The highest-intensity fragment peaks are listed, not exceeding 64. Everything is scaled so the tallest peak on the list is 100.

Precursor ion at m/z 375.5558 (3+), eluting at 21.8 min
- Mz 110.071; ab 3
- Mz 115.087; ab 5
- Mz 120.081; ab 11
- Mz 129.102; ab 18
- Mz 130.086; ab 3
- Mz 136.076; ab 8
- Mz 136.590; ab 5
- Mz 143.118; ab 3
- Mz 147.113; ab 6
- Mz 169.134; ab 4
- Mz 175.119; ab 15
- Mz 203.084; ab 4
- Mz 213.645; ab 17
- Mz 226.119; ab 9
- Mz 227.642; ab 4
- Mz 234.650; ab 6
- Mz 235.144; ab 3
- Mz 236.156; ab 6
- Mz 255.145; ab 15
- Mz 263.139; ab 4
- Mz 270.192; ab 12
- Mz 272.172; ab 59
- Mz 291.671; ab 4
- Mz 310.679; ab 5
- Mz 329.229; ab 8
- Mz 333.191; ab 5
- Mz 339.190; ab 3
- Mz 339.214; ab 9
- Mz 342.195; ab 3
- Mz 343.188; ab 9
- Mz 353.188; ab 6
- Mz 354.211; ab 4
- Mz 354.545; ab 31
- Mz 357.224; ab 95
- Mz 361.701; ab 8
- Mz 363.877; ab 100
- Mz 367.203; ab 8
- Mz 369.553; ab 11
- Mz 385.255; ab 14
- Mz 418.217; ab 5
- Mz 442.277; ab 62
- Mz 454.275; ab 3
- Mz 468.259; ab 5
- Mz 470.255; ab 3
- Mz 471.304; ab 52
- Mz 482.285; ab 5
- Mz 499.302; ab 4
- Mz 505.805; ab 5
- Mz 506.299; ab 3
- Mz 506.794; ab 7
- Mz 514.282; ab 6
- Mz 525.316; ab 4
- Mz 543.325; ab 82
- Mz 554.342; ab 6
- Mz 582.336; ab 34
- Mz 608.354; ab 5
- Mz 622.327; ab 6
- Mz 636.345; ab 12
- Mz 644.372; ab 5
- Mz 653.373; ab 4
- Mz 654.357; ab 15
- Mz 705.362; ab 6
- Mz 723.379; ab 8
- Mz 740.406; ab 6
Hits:
1. RLSPQTGIPR | confident, 99%
Mods: none; Molecular formula: C48H85N17O14; Monoisotopic mass: 1123.6462 Da; Mass error: -0.6 ppm; Bond coverage: 8 of 9; Order not shown by the fragments: R1-L2
Peaks accounted for:
- 136.590: y2^2
- 175.119: y1
- 226.119: internal PQ
- 227.642: b4^2
- 255.145: y2-NH3
- 270.192: b2
- 272.172: y2
- 291.671: b5^2
- 329.229: a3
- 333.191: b6-H2O^2
- 339.214: b3-H2O
- 342.195: b6^2
- 357.224: b3
- 361.701: b7-H2O^2
- 369.553: prec-H2O^3
- 385.255: y3
- 442.277: y4
- 454.275: b4
- 525.316: y5-H2O
- 543.325: y5
- 554.342: a5
- 582.336: b5
- 653.373: y6-H2O
- 654.357: y6-NH3
- 723.379: b7-NH3
- 740.406: b7

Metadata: The sample: run type: standard. Fragmented by HCD. Source: synthetic peptides.